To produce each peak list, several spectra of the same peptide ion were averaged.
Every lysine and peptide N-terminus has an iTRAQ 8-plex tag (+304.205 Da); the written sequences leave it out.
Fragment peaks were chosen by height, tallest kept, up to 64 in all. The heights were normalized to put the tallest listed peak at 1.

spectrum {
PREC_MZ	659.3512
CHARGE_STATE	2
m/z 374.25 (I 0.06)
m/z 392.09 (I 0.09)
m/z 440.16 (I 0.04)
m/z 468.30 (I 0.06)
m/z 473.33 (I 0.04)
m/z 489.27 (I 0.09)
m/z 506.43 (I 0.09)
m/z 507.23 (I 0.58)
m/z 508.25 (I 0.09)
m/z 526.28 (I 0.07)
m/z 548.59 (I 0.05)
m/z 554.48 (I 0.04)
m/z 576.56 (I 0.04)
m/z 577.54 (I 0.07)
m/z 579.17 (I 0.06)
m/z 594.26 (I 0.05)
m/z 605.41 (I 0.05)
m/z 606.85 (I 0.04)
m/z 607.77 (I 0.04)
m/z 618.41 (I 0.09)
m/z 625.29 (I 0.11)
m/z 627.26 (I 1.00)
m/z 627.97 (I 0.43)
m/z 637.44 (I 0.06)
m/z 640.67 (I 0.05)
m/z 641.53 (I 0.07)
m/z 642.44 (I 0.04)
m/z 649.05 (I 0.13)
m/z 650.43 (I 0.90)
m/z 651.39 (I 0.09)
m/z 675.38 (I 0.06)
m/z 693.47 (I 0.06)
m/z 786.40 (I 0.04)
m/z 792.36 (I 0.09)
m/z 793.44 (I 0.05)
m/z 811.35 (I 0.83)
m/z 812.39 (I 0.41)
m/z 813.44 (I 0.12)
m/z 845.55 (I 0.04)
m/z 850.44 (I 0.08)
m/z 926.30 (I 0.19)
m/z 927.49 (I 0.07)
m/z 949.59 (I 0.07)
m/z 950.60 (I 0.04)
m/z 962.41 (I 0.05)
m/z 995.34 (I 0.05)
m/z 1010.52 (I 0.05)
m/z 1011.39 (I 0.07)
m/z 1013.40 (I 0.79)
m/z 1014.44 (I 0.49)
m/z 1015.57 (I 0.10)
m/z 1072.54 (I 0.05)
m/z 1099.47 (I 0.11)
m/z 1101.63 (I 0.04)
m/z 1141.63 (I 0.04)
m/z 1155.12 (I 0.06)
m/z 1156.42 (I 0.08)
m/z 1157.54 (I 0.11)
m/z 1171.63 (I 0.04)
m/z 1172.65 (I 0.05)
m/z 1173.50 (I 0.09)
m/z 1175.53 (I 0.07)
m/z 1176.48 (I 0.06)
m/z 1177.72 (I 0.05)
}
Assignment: SDSVVSTYR, secure, 98%
Elemental formula: C49[13C]7H92N15[15N]O20; Monoisotopic mass: 1316.6879 Da; Share of listed intensity explained: 40%; Bonds covered: 5 of 8; Protein: Pyruvate dehydrogenase E1 component subunit alpha-3, chloroplastic (PDH-E1 ALPHA, O24457)
What each peak is: y4 at 526.28; y5 at 625.29; y7 at 811.35; y8 at 926.30; b1 at 392.09; b2 at 507.23; b3 at 594.26; b5 at 792.36; b2-H2O at 489.27; b4-H2O at 675.38; b7-H2O at 962.41; precursor-H2O++ at 650.43; b2 13C at 508.25; y7 13C at 812.39; y8 13C at 927.49

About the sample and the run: Organism(s): Arabidopsis thaliana. Peptide fragmentation: CID. Fragments were measured at unit resolution, so match them within 0.5 m/z.